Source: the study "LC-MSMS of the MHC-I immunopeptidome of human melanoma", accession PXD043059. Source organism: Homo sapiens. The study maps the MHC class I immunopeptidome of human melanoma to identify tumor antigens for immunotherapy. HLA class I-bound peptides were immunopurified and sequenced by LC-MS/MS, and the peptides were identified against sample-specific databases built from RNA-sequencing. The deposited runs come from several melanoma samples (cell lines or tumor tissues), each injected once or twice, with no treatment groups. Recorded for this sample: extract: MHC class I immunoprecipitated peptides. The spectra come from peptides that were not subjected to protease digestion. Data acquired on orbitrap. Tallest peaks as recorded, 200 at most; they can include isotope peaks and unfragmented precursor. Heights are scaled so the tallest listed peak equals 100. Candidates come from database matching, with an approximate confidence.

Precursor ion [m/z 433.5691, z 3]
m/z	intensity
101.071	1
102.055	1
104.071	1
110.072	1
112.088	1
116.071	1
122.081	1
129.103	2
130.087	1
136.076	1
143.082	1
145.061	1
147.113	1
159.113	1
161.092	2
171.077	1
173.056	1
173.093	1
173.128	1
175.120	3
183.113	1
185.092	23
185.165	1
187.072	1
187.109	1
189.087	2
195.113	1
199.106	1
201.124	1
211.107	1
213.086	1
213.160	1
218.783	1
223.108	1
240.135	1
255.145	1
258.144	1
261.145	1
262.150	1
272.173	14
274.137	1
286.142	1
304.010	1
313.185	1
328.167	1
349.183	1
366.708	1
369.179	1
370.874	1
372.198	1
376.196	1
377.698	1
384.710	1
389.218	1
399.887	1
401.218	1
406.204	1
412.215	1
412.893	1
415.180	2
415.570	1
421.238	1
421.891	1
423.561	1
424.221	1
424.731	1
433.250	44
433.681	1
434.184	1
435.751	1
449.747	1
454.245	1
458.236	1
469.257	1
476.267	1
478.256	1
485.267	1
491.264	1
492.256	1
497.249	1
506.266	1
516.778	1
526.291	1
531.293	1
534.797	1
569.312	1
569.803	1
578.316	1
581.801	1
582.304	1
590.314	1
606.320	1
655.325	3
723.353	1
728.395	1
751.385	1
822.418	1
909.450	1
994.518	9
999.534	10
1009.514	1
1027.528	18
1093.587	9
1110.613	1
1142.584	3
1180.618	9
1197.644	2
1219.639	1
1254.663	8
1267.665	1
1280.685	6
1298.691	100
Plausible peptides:
1. TSVSRPGRGEPR, 90%
PTMs: none
Chemical formula: C52H91N21O18
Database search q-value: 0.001
Peak labels: [(1298.69, "precursor"), (1027.53, "b10"), (272.17, "y2"), (999.53, "a10"), (1180.62, "y11-NH3"), (994.52, "y9-NH3"), (1093.59, "y10-NH3"), (175.12, "y1"), (189.09, "b2"), (161.09, "a2"), (1197.64, "y11"), (1009.51, "b10-H2O"), (1110.61, "y10"), (384.71, "y7^2+"), (112.09, "imm. R-NH3"), (399.89, "y11^3+"), (255.15, "y2-NH3"), (421.24, "b8^2+"), (102.06, "imm. E"), (449.75, "b9^2+"), (171.08, "b2-H2O"), (497.25, "int(PGRGE)"), (376.20, "y7-NH3^2+"), (751.39, "y7-NH3"), (454.25, "y8-NH3^2+"), (458.24, "y4"), (531.29, "b5"), (401.22, "y3"), (370.87, "y10^3+")]